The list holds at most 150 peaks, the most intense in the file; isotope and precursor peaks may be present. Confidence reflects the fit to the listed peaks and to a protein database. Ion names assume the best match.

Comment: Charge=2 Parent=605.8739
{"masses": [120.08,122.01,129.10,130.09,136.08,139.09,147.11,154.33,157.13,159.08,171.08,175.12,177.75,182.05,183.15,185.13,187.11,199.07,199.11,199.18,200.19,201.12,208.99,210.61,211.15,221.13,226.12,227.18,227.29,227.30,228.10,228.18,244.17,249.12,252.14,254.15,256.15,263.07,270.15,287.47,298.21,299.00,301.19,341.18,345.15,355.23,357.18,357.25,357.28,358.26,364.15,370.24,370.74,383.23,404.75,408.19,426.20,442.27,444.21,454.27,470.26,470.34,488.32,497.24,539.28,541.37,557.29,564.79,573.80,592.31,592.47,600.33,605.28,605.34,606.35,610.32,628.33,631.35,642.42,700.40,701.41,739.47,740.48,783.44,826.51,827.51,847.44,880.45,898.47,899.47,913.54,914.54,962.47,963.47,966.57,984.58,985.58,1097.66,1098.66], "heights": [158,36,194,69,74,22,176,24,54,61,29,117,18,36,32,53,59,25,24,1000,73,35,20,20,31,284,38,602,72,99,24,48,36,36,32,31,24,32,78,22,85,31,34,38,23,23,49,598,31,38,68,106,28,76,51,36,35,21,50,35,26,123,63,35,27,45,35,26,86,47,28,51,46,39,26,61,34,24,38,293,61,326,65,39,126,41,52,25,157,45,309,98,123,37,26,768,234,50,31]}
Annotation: 129.10: y_1-H2O+, 130.09: y_1-NH3+, 147.11: y_1+, 157.13: int. LA-CO, 159.08: int. AS, 183.15: int. LP-CO, 185.13: int. LA, 199.11: int. PT, 199.18: a_2+, 200.19: a_2+ isotope, 211.15: int. LP, 227.18: b_2+, 252.14: int. PTA-H2O, 270.15: int. PTA, 298.21: b_3+, 357.18: int. SPTA, 357.25: y_3+, 358.26: y_3+ isotope, 370.24: y_7++, 370.74: y_7++ isotope, 383.23: int. PTAL, 404.75: y_8-H2O++, 454.27: b_5-H2O+, 470.34: y_4+, 541.37: y_5+, 642.42: y_6+, 739.47: y_7+, 740.48: y_7+ isotope, 826.51: y_8+, 827.51: y_8+ isotope, 913.54: y_9+, 914.54: y_9+ isotope, 966.57: y_10-H2O+, 984.58: y_10+, 985.58: y_10+ isotope, 1097.66: y_11+, 1098.66: y_11+ isotope
Match: LLASSPTALPLK - 0.99
Mods: none
Monoisotopic mass: 1209.7333 Da
Precursor mass error: -0.0 ppm
Share of listed intensity explained: 64%
Bond coverage: 10 of 11
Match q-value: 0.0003
Measured neutral mass: 1209.733 Da

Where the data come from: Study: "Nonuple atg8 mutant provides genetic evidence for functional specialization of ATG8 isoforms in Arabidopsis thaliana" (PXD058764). The sample material stems from Arabidopsis thaliana. Sample details: strain: Col-0; material: seedlings, 7-day-old; extract: streptavidin pull-down of biotinylated proteins, on-bead trypsin digest. Proteolysis: trypsin. Measured on Orbitrap Exploris 480 (HCD).